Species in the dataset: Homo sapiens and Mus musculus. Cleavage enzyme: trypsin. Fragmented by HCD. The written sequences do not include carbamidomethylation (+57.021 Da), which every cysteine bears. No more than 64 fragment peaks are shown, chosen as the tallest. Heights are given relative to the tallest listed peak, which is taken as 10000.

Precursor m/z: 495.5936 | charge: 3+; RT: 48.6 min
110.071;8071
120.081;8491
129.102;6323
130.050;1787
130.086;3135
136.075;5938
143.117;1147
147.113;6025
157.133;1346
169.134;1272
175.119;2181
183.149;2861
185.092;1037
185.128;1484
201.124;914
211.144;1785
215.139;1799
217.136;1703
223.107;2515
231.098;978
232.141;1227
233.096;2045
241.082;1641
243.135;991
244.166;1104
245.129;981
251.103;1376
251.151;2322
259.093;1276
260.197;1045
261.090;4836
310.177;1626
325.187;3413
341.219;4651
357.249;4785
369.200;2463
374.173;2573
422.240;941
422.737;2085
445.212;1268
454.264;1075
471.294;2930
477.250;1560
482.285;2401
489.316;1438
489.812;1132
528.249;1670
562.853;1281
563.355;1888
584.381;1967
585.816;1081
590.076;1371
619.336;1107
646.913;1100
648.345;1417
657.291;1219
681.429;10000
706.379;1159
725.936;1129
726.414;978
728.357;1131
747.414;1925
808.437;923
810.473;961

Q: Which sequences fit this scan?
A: MEIATEEPLNPIK, probability 0.99

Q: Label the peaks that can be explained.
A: 129.10 (y1-H2O), 130.09 (y1-NH3), 147.11 (y1), 233.10 (a2), 260.20 (y2), 261.09 (b2), 325.19 (int. PLN), 341.22 (y6++), 357.25 (y3), 374.17 (b3), 422.24 (int. PLNP), 445.21 (b4), 454.26 (y4-NH3), 471.29 (y4), 528.25 (b5-H2O), 584.38 (y5), 657.29 (b6-H2O), 681.43 (y6), 810.47 (y7)

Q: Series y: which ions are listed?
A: y1, y2, y3, y4, y5, y6 and y7.

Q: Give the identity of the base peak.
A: At m/z 681.429 the ion is y6, which denotes the last 6 residues (PLNPIK), charge 1+.

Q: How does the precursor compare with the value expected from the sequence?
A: The deviation from the calculated m/z of 495.5937 is -0.2 ppm.